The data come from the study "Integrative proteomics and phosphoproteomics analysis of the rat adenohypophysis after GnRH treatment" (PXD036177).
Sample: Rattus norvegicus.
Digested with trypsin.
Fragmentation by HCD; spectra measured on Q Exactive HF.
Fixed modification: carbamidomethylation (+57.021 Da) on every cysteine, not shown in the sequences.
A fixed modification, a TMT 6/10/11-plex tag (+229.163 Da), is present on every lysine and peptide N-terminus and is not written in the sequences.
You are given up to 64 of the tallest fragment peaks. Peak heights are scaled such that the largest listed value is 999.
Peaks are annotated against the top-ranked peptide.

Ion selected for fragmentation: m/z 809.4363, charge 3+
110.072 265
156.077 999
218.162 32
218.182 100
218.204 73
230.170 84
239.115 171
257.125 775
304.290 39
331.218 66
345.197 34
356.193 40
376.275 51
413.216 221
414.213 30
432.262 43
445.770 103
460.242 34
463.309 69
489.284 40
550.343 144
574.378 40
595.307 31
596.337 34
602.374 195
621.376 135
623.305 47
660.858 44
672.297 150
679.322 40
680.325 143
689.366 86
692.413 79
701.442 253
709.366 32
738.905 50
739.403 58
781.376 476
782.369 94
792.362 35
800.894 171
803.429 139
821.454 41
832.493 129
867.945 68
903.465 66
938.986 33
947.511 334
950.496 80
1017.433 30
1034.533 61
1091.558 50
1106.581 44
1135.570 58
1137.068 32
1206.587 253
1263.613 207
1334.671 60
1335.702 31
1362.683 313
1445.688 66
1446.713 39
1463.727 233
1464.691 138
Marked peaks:
- y1 +K, 376.275
- y2 +S, 463.309
- y3 +S, 550.343
- y4 +A, 621.376
- y5 +A, 692.413
- y6 +E, 821.454
- y7 +E, 950.496
- y9 +GV, 1106.581
- b4^2, 445.770
- b7^2 +EAT, 596.337
- b8^2 +E, 660.858
- b9^2 +G, 689.366
- b10^2 +V, 738.905
- b11^2 +E, 803.429
- b12^2 +E, 867.945
- b13^2 +A, 903.465
- b14^2 +A, 938.986
- whole tag, 230.170
- b10^2 M+1, 739.403
Match: SKTDEATEGVEEAASSK (confidence 0.99)
PTMs: only the fixed ones | Formula: C93[13C]12H175N22[15N]3O39 | Theoretical neutral mass: 2425.2793 Da | Precursor error: +3.2 ppm | Explained intensity: 17% | Cleavages seen: 11 of 16 | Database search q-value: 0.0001